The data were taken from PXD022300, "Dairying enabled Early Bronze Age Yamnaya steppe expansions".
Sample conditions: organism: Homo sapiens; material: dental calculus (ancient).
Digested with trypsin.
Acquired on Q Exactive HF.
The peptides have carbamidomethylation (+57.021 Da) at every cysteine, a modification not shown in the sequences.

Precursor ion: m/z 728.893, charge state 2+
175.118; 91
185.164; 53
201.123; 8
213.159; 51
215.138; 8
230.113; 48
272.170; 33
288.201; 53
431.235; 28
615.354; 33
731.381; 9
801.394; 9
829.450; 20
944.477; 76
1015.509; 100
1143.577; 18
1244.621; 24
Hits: {"VLTQADVDAIQQR": "near certain, 99%"}
Mods: none; Molecular formula: C61H105N19O22; Calculated monoisotopic mass: 1455.7682 Da; Matched intensity: 83%; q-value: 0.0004
Peak assignments: 1015.509 y9; 175.118 y1; 944.477 y8; 185.164 a2; 213.159 b2; 230.113 int TQ; 615.354 y5; 431.235 y3; 1244.621 y11; 829.450 y7; 1143.577 y10; 215.138 int LT